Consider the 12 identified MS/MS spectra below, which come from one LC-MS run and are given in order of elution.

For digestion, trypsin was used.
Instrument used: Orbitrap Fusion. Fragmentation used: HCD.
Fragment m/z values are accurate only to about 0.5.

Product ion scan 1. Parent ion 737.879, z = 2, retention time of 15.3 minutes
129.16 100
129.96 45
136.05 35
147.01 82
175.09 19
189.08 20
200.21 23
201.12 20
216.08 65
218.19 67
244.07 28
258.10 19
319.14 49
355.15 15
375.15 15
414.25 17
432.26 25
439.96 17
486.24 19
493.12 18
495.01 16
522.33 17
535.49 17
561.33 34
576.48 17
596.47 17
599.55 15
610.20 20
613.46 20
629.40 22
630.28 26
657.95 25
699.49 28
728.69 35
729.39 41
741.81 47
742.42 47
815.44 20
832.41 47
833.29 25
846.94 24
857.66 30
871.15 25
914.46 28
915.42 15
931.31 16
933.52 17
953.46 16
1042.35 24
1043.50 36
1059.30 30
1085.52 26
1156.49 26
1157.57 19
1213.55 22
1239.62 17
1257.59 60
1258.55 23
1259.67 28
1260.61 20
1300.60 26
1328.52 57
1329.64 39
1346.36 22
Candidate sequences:
1. SQAEQVRDELTAK 99%
Share of listed intensity explained: 56%
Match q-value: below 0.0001
Peak identities: 129.16 -> y1-H2O; 147.01 -> y1; 218.19 -> y2; 216.08 -> b2; 1257.59 -> b11; 1328.52 -> b12; 319.14 -> y3; 832.41 -> y7; 1329.64 -> b12 iso1; 1043.50 -> b9; 728.69 -> p-H2O²⁺; 561.33 -> y5; 914.46 -> b8; 1259.67 -> y11; 630.28 -> y11²⁺; 1300.60 -> a12; 1156.49 -> b10; 432.26 -> y4; 833.29 -> y7 iso1; 200.21 -> y2-H2O; 1258.55 -> b11 iso1; 629.40 -> b11²⁺; 815.44 -> y7-NH3; 1260.61 -> y11 iso1; 1157.57 -> b10 iso1; 522.33 -> b9²⁺; 414.25 -> y4-H2O; 1239.62 -> b11-H2O; 915.42 -> b8 iso1

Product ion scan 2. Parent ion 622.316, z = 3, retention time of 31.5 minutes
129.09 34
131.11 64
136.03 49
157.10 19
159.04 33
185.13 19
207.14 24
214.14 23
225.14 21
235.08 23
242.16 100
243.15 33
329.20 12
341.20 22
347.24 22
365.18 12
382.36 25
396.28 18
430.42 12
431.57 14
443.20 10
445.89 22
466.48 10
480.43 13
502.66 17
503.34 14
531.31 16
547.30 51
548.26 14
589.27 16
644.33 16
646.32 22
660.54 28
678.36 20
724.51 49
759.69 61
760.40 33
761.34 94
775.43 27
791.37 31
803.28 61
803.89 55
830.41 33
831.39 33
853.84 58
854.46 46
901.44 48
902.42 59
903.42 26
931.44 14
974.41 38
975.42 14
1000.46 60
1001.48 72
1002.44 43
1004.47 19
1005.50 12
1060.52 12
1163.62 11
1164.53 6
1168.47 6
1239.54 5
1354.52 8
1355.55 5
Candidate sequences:
1. SATSAQRPYQEVGAMIR 99%
Share of listed intensity explained: 37%
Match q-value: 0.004
Peak identities: 242.16 -> b3-H2O; 131.11 -> a2; 759.69 -> y13²⁺; 803.28 -> y14²⁺; 853.84 -> y15²⁺; 547.30 -> y5; 136.03 -> imm. Y; 724.51 -> y12²⁺; 159.04 -> b2; 660.54 -> y11²⁺; 775.43 -> y7; 347.24 -> b4; 646.32 -> y6; 157.10 -> y1-H2O; 548.26 -> y5 iso1; 329.20 -> b4-H2O; 1163.62 -> y10; 443.20 -> y8-H2O²⁺; 1164.53 -> y10 iso1

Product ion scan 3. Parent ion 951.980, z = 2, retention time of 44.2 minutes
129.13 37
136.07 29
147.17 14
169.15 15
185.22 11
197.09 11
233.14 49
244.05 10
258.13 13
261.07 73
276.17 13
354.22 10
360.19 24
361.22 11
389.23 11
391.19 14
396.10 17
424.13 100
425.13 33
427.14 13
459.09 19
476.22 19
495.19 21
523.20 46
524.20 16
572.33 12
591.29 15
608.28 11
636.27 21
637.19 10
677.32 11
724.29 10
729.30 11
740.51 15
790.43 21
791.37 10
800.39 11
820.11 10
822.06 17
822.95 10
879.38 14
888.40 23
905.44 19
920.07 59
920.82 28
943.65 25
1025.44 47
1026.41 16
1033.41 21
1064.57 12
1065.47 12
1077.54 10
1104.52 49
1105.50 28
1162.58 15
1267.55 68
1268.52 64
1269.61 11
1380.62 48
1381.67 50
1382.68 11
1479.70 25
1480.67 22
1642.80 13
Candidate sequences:
1. M[Oxidation]LYVIYAQDKADSLEK 99%
Share of listed intensity explained: 71%
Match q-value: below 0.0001
Peak identities: 424.13 -> b3; 261.07 -> b2; 1267.55 -> y11; 1268.52 -> y11 iso1; 1381.67 -> y12 iso1; 1104.52 -> y10; 233.14 -> a2; 1380.62 -> y12; 523.20 -> b4; 129.13 -> y1-H2O; 425.13 -> b3 iso1; 136.07 -> imm. Y; 1105.50 -> y10 iso1; 1479.70 -> y13; 888.40 -> y8-NH3; 1480.67 -> y13 iso1; 790.43 -> y7; 636.27 -> b5; 495.19 -> a4; 1033.41 -> y9; 476.22 -> y4; 459.09 -> y4-NH3; 905.44 -> y8; 822.06 -> y14²⁺; 396.10 -> a3; 524.20 -> b4 iso1; 591.29 -> y5; 740.51 -> y13²⁺; 147.17 -> y1; 1642.80 -> y14; 258.13 -> y2-H2O; 276.17 -> y2; 389.23 -> y3; 608.28 -> a5; 637.19 -> b5 iso1; 244.05 -> b2-NH3; 791.37 -> y7 iso1

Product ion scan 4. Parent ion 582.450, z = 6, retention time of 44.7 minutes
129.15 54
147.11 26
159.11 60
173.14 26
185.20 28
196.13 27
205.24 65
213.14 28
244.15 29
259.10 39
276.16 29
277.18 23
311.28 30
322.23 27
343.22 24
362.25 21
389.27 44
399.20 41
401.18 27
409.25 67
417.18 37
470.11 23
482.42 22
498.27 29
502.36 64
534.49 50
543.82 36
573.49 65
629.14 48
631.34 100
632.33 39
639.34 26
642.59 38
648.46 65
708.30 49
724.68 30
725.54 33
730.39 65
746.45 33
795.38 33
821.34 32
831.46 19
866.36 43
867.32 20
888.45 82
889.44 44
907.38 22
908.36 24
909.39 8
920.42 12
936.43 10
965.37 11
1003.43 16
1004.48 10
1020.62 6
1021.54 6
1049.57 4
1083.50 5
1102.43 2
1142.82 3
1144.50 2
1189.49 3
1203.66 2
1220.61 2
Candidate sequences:
1. RHDPDEADRALQSHLNSVSATWHAFGQTTNK 90%
Share of listed intensity explained: 37%
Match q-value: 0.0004
Peak identities: 409.25 -> b3; 648.46 -> y6; 205.24 -> b3²⁺; 502.36 -> y9²⁺; 159.11 -> imm. W; 129.15 -> a1 or y1-H2O; 866.36 -> y8; 795.38 -> y7; 746.45 -> b13²⁺; 821.34 -> b7; 311.28 -> b5²⁺; 276.16 -> b2-H2O; 244.15 -> y2-NH3; 147.11 -> y1; 908.36 -> a8 or y25-H2O³⁺; 362.25 -> y3; 867.32 -> y8 iso1; 1003.43 -> y9; 936.43 -> b8; 1004.48 -> y9 iso1; 1021.54 -> b18²⁺; 1189.49 -> y10

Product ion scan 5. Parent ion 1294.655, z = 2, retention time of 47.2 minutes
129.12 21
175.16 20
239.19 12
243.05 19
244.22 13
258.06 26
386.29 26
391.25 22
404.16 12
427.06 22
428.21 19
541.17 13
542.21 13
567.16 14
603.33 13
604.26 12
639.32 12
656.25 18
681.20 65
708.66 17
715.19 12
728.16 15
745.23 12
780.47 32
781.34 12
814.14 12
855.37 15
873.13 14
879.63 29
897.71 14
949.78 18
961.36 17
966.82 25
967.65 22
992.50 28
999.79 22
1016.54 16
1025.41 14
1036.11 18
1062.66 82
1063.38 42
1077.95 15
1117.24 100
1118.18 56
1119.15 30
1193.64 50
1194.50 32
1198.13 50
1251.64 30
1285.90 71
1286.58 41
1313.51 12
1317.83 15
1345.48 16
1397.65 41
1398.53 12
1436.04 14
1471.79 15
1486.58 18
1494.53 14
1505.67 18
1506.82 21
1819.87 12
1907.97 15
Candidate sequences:
1. NQANLDIAEIRQQQSVVNYEQK 85%
2. NQANLDLAEIRQQQSVVNYEQK 10%
Share of listed intensity explained: 30%
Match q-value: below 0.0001
Peak identities, assuming the first: 1285.90 -> p-H2O²⁺; 681.20 -> y5; 1286.58 -> p-NH3²⁺; 780.47 -> y6; 879.63 -> y7; 258.06 -> y2-NH3; 386.29 -> y3-H2O; 1506.82 -> y12; 129.12 -> y1-H2O; 243.05 -> b2; 656.25 -> b6; 1907.97 -> b17; 567.16 -> y4; 541.17 -> b5; 781.34 -> y6 iso1; 639.32 -> b6-NH3; 404.16 -> y3; 1819.87 -> y15

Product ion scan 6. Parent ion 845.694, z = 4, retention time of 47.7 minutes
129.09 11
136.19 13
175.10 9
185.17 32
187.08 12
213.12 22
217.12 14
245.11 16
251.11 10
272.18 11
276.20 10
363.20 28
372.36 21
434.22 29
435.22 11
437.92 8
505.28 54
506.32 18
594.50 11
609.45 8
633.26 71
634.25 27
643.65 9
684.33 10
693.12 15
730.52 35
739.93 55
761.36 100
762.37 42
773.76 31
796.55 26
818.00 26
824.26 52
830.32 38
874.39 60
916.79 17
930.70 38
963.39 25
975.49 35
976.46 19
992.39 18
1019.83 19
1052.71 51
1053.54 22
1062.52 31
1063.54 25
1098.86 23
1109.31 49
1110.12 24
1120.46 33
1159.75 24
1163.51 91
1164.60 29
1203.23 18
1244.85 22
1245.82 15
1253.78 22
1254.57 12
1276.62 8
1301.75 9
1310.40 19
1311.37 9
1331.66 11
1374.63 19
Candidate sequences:
1. YSVLEREDKPTTSKPGAPFITSTLQQAASTR 99%
Share of listed intensity explained: 71%
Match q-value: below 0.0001
Peak identities: 761.36 -> y7; 1163.51 -> y11; 633.26 -> y6; 874.39 -> y8; 739.93 -> b20³⁺; 505.28 -> y5; 1052.71 -> b19²⁺; 1109.31 -> b20²⁺; 762.37 -> y7 iso1; 930.70 -> b17²⁺; 975.49 -> y9; 1120.46 -> b9; 1062.52 -> y10; 773.76 -> b21³⁺; 434.22 -> y4; 1164.60 -> y11 iso1; 363.20 -> y3; 634.25 -> y6 iso1; 818.00 -> b14²⁺; 796.55 -> y15²⁺; 1063.54 -> y10 iso1; 1159.75 -> b21²⁺; 1244.85 -> b23-H2O²⁺; 1253.78 -> b23²⁺; 1374.63 -> b25²⁺; 976.46 -> y9 iso1; 1310.40 -> b24²⁺; 1203.23 -> b22²⁺; 506.32 -> y5 iso1; 992.39 -> b8; 916.79 -> b25³⁺; 435.22 -> y4 iso1; 251.11 -> b2; 276.20 -> y2; 175.10 -> y1; 1276.62 -> y12; 437.92 -> y8²⁺; 609.45 -> b10²⁺

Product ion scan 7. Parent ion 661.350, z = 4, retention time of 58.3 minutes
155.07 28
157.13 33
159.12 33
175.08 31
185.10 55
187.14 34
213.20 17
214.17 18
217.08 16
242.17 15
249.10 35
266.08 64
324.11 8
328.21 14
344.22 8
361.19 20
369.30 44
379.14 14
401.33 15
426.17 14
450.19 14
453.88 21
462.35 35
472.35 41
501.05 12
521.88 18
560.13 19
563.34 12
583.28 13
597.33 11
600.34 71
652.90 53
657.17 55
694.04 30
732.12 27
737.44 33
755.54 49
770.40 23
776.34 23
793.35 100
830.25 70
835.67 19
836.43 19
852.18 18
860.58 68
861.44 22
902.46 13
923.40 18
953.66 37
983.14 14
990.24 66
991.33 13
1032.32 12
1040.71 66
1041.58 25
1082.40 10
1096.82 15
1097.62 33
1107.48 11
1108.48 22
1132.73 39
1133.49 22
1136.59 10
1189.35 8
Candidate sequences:
1. HQLALTGDEDRLQLEWHQALLR 99%
Share of listed intensity explained: 60%
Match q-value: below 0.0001
Peak identities: 793.35 -> y20³⁺; 600.34 -> y5; 860.58 -> b15²⁺; 1040.71 -> y17²⁺; 990.24 -> y16²⁺; 266.08 -> b2; 657.17 -> p-H2O⁴⁺; 755.54 -> y19³⁺; 369.30 -> y6²⁺; 472.35 -> y4; 1132.73 -> y19²⁺; 953.66 -> b16²⁺; 249.10 -> b2-NH3; 462.35 -> y7²⁺; 157.13 -> y1-H2O; 737.44 -> y6; 159.12 -> imm. W; 175.08 -> y1; 694.04 -> y17³⁺; 361.19 -> b3-H2O or b7²⁺; 560.13 -> y13³⁺; 836.43 -> b8; 923.40 -> y7; 521.88 -> y12³⁺; 401.33 -> y3; 379.14 -> b3; 450.19 -> b4; 583.28 -> y5-NH3 or y9²⁺; 563.34 -> b5; 1189.35 -> y20²⁺

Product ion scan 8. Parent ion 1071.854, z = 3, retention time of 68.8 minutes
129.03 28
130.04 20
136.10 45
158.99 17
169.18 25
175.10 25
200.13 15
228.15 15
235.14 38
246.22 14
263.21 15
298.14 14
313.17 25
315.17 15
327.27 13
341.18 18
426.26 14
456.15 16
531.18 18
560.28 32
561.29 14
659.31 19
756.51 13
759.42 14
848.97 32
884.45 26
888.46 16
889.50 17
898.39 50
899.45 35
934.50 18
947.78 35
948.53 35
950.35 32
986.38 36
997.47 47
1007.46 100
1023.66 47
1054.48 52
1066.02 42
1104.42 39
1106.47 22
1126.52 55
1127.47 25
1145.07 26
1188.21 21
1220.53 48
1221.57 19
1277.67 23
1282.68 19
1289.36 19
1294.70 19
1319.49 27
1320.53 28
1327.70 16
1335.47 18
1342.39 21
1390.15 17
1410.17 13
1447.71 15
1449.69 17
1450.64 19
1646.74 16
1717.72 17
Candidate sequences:
1. KWTDQSGQDRYTTEVVVNVGGTMQMLGGR 90%
Share of listed intensity explained: 46%
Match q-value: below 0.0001
Peak identities: 1007.46 -> y10; 1054.48 -> b18²⁺; 898.39 -> b15²⁺; 1220.53 -> y12; 997.47 -> b17²⁺; 136.10 -> imm. Y; 1066.02 -> p-H2O³⁺; 1104.42 -> b19²⁺; 947.78 -> b16²⁺; 848.97 -> b14²⁺; 950.35 -> y9; 1319.49 -> y13; 175.10 -> y1; 1106.47 -> y11; 1342.39 -> y25²⁺; 1221.57 -> y12 iso1; 659.31 -> b5; 1450.64 -> y27²⁺; 531.18 -> b4; 158.99 -> imm. W; 1646.74 -> y16; 315.17 -> b2; 759.42 -> y15²⁺; 298.14 -> b2-NH3

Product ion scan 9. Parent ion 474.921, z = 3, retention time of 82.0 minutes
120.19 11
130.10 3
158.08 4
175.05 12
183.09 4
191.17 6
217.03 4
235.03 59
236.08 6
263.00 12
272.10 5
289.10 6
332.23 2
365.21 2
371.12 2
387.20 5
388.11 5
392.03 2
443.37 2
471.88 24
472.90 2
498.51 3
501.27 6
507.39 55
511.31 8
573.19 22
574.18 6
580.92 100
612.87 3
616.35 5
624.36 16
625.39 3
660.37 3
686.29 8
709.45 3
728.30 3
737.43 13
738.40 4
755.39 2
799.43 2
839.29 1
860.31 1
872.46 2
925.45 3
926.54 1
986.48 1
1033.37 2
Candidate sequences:
1. DFFAGIRDIVGGR 99%
Share of listed intensity explained: 69%
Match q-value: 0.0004
Peak identities: 580.92 -> y11²⁺; 235.03 -> a2; 507.39 -> y10²⁺; 471.88 -> y9²⁺; 175.05 -> y1; 263.00 -> b2; 120.19 -> imm. F; 289.10 -> y3; 501.27 -> y5; 388.11 -> y4; 272.10 -> y3-NH3; 616.35 -> y6; 158.08 -> y1-NH3; 925.45 -> y9-NH3; 443.37 -> y8²⁺; 755.39 -> y7-NH3; 926.54 -> y9-NH3 iso1

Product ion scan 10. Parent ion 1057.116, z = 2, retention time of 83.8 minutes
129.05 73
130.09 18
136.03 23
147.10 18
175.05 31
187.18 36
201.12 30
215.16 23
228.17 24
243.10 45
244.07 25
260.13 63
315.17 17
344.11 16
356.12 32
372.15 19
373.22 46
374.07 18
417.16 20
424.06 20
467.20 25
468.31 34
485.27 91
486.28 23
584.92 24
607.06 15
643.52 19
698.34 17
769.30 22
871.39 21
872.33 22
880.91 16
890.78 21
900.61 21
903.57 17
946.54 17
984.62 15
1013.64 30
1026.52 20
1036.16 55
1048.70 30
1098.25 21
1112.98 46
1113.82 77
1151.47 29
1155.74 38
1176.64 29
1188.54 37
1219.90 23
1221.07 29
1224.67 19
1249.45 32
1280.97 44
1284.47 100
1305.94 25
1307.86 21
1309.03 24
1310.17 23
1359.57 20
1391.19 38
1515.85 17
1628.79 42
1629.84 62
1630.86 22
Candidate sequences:
1. LNKEPIIEYLNSNIVLLK 99%
Share of listed intensity explained: 30%
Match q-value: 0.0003
Peak identities: 485.27 -> b4; 129.05 -> y1-H2O; 260.13 -> y2; 373.22 -> y3; 1628.79 -> y14; 468.31 -> b4-NH3; 356.12 -> b3; 1013.64 -> y9; 1176.64 -> y10; 467.20 -> b4-H2O; 228.17 -> b2; 486.28 -> b4 iso1; 136.03 -> imm. Y; 769.30 -> y7-NH3; 900.61 -> y8; 147.10 -> y1

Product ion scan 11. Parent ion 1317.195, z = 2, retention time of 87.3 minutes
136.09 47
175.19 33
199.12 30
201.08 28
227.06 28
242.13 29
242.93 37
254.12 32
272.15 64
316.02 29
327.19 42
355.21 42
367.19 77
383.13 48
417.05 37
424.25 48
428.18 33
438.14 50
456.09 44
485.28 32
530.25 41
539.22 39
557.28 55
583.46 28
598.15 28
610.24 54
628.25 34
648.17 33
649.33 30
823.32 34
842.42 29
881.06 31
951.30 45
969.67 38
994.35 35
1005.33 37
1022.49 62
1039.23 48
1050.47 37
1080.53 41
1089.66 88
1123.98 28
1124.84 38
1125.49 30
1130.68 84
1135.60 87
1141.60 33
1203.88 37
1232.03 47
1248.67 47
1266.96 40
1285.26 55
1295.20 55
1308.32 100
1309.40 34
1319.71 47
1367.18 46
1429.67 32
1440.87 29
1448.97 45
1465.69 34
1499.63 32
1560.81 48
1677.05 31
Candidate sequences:
1. GLTLATAQSDDLQALLAERLEGGYK 99%
Share of listed intensity explained: 37%
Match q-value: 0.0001
Peak identities: 1308.32 -> p-H2O²⁺; 1089.66 -> y20²⁺; 1135.60 -> y10; 367.19 -> y3; 272.15 -> b3; 1022.49 -> y9; 557.28 -> b6; 610.24 -> b7-H2O; 1039.23 -> y19²⁺; 1560.81 -> y14; 424.25 -> y4; 1319.71 -> y12; 136.09 -> imm. Y; 1232.03 -> y23²⁺; 1248.67 -> y11; 539.22 -> b6-H2O; 628.25 -> b7; 254.12 -> b3-H2O

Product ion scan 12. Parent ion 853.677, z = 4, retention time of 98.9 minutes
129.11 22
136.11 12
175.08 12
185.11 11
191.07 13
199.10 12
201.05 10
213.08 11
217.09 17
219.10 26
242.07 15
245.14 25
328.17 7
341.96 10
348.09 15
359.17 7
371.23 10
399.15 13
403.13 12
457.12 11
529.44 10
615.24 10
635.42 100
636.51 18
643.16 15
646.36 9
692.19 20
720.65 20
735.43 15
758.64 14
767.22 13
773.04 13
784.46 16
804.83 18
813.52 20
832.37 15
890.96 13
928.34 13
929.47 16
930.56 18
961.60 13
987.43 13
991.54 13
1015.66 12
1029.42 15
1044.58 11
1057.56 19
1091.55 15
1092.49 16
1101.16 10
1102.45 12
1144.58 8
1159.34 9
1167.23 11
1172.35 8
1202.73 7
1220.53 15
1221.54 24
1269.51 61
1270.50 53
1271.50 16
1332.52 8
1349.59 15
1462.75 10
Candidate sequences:
1. M[Oxidation]AEQSLEAGHYSLVVLDLGLPDEDGLHFLAR 99%
Share of listed intensity explained: 44%
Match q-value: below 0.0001
Peak identities: 635.42 -> y11²⁺; 1269.51 -> y11; 1270.50 -> y11 iso1; 219.10 -> b2; 813.52 -> y7; 720.65 -> y13²⁺; 1057.56 -> y9; 930.56 -> b17²⁺; 643.16 -> y5; 348.09 -> b3; 890.96 -> y16²⁺; 928.34 -> y8; 191.07 -> a2; 987.43 -> b18²⁺; 136.11 -> imm. Y; 1015.66 -> b19²⁺; 175.08 -> y1; 201.05 -> b2-H2O; 529.44 -> y9²⁺; 359.17 -> y3